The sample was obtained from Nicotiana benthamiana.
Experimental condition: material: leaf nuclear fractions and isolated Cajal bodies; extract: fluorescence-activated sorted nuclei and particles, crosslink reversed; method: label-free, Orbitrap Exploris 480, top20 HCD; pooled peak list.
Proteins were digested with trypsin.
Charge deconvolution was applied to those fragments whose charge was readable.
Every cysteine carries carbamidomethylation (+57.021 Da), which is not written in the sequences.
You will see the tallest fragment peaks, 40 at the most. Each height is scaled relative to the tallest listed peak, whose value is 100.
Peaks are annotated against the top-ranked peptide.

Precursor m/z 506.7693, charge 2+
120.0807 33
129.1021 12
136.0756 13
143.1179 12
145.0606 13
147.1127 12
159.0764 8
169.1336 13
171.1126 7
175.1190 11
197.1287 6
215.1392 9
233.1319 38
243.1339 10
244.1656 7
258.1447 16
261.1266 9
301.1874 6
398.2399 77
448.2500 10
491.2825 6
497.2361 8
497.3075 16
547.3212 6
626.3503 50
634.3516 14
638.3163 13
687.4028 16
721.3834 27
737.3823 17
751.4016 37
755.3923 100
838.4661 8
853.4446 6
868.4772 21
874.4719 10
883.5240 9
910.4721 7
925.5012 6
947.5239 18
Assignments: 147.11 = y1 +K, 244.17 = y2 +P, 301.19 = y3 +G, 398.24 = y4 +P, 497.31 = y5 +V, 626.35 = y6 +E, 755.39 = y7 +E, 868.48 = y8 +L, 925.50 = y9 +G, 145.06 = b2 +SG, 258.14 = b3 +L, 129.10 = y1-H2O, 737.38 = y7-H2O, 143.12 = internal GL-CO, 169.13 = internal VP-CO, 171.11 = internal GL, 197.13 = internal VP, 215.14 = internal LE-CO, 243.13 = internal LE
Candidate sequences: {"SGLEEVPGPK": "near certain"}
Monoisotopic mass: 1011.5237 Da
Error: +0.4 ppm
Bond coverage: 9 of 9
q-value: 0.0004
Observed mass: 1011.524 Da
Residues whose order the peaks leave open: none